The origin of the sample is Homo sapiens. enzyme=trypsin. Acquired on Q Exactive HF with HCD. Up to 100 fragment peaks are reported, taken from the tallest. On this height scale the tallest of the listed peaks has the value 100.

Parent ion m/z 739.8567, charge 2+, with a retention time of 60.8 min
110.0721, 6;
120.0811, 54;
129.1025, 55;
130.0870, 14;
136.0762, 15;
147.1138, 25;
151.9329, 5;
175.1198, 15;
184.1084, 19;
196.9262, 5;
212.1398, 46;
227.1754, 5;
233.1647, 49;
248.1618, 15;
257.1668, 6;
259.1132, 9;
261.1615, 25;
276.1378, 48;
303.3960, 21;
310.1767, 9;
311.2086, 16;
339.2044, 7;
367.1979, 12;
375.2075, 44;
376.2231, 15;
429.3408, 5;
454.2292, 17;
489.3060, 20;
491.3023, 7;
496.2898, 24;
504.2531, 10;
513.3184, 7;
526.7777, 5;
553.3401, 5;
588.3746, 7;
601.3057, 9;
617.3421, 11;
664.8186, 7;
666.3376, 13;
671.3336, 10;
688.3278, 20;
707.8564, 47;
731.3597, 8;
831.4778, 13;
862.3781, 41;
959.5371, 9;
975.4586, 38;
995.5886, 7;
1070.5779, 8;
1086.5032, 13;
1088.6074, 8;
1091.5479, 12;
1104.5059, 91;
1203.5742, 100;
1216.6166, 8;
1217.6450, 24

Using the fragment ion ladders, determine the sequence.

The precursor sits at m/z 739.8567 with charge 2+, so the neutral mass is 1477.699 Da.

We read the y series from the C-terminus, starting from water plus a proton (19.018):
y1 147.1138: +128.0960 = K
y2 310.1767: +163.0629 = Y
y3 367.1979: +57.0212 = G
y4 454.2292: +87.0313 = S
y5 601.3057: +147.0765 = F
y6 688.3278: +87.0221 = S
y7 862.3781: +174.0503 = C(+71.04)
y8 975.4586: +113.0805 = L/I
y9 1104.5059: +129.0473 = E
y10 1203.5742: +99.0683 = V
Interval from the last y ion to the full peptide (MH+): 275.13 = a gap consistent with F + Q, or K + M(+15.99)

b series (read from the N-terminus; start 1.007, a proton):
b2 276.1378: +275.1305 = a gap consistent with F + Q, or K + M(+15.99)
b3 375.2075: +99.0697 = V
b4 504.2531: +129.0456 = E
b5 617.3421: +113.0890 = L/I

From these steps alone: [275.1305]VELC[Propionamide]SFSGYK. Read L as L or I.

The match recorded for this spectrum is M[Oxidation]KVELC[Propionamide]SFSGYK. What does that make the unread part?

275.1305 Da is M[Oxidation]K, whose residues add up to 275.130.
Peptide mass: 1477.695 Da (calculated).

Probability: 0.99
Fragment ions:
147.1138  y1
310.1767  y2
367.1979  y3
454.2292  y4
601.3057  y5
688.3278  y6
862.3781  y7
975.4586  y8
1104.5059  y9
1203.5742  y10
666.3376  y11++
276.1378  b2
375.2075  b3
504.2531  b4
617.3421  b5
129.1025  y1-H2O
130.0870  y1-NH3
1086.5032  y9-H2O
212.1398  b2-CH4SO
259.1132  b2-NH3
311.2086  b3-CH4SO
707.8564  parent-CH4SO++
120.0811  Imm-F
136.0762  Imm-Y